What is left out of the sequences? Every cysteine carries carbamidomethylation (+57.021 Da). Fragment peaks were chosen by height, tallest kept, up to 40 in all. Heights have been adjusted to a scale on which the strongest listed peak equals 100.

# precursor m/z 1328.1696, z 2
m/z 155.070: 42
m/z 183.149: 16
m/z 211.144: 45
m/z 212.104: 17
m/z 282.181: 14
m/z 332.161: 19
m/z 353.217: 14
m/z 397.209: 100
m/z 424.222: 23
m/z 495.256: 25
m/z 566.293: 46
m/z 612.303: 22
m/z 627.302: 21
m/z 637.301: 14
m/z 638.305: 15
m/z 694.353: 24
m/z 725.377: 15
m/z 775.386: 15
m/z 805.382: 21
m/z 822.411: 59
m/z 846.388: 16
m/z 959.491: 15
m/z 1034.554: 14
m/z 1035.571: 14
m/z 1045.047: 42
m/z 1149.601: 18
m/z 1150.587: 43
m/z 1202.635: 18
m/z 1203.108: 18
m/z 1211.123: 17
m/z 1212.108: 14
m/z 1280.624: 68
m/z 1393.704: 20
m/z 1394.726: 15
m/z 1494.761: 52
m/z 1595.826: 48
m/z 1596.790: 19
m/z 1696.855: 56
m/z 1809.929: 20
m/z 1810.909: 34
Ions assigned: 424.222 = y3, 495.256 = y4, 566.293 = y5, 694.353 = y6, 822.411 = y7, 1034.554 = y9, 1149.601 = y10, 1280.624 = y11, 1393.704 = y12, 1494.761 = y13, 1595.826 = y14, 1696.855 = y15, 1809.929 = y16, 1211.123 = y22++, 332.161 = b3, 846.388 = b8, 959.491 = b9, 805.382 = y7-NH3, 183.149 = internal PL-CO, 211.144 = internal PL, 282.181 = internal PLA, 397.209 = internal PLAD, 612.303 = internal PLADSQ
First choice: AYPLADSQLTTTIMDLVQQAANYK
Posterior probability: 70%
Alternatives: AYPLADSQLTTTLMDLVQQAANYK (30%)

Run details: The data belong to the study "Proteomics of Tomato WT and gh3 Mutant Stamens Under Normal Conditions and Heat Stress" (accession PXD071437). The sample comes from Solanum lycopersicum. Experimental condition: strain: Micro-Tom; material: stamens from 10 mm floral buds. Proteins were proteolysed with trypsin. Analysis was carried out on Q Exactive.